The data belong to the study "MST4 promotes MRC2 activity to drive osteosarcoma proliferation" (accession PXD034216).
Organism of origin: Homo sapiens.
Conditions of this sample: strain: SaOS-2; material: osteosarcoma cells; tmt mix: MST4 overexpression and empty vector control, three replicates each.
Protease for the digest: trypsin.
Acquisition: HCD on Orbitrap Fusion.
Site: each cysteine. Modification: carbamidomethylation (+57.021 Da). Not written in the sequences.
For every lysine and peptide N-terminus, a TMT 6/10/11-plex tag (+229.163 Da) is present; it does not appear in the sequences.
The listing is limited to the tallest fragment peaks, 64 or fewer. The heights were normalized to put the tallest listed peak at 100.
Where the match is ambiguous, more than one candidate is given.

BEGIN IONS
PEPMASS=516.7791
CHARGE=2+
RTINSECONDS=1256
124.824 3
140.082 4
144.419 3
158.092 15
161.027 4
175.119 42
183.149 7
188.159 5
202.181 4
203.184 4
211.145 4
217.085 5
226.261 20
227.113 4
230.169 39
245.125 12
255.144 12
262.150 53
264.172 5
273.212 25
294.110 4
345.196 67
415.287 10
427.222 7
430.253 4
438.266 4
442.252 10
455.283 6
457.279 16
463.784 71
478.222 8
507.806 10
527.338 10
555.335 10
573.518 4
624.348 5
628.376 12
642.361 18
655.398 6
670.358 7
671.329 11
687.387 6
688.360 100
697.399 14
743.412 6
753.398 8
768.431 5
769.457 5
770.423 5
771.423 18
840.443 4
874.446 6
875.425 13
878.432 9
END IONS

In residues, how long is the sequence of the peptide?
7 amino acid residues.

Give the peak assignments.
* 175.119 = y1 +R
* 262.150 = y2 +S
* 478.222 = y4 +SE
* 688.360 = y6 +PI
* 345.196 = b1 +D
* 442.252 = b2 +P
* 555.335 = b3 +I
* 642.361 = b4 +S
* 771.423 = b5 +E
* 158.092 = y1-NH3
* 245.125 = y2-NH3
* 670.358 = y6-H2O
* 671.329 = y6-NH3
* 624.348 = b4-H2O
* 753.398 = b5-H2O
* 840.443 = b6-H2O
* 527.338 = a3
* 743.412 = a5
* 183.149 = int(PI-CO)
* 211.145 = int(PI)
* 230.169 = intact tag

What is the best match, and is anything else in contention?
DPISESR
Chance of being right: 99%

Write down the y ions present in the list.
y1, y2, y4 and y6.

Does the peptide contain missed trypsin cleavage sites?
No missed cleavages.